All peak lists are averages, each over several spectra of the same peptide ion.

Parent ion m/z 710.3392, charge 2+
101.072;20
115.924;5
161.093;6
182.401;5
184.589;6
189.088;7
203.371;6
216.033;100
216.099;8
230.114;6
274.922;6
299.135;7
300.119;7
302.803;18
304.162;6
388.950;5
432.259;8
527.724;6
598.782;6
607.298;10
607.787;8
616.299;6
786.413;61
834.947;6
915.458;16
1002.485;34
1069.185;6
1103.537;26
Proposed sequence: TSQTSEPQEERK
Confidence: near certain, 99%
Modified residues: none | Formula: C56H94N18O25 | Calculated monoisotopic mass: 1418.6638 Da | Stretches of unproven order: T1-S2, P7-E9, E10-K12
Peaks accounted for: 786.413 -> y(6) | 1002.485 -> y(8) | 1103.537 -> y(9) | 101.072 -> imm Q | 915.458 -> y(7) | 607.298 -> y(10)-H2O^2 | 607.787 -> y(10)-NH3^2 | 432.259 -> y(3) | 216.099 -> int(SQ) | 189.088 -> b(2) | 300.119 -> b(3)-NH3 | 299.135 -> b(3)-H2O | 616.299 -> y(10)^2 | 230.114 -> int(QT) | 161.093 -> a(2)

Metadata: Material from Escherichia coli was analysed. The fragments were produced by HCD.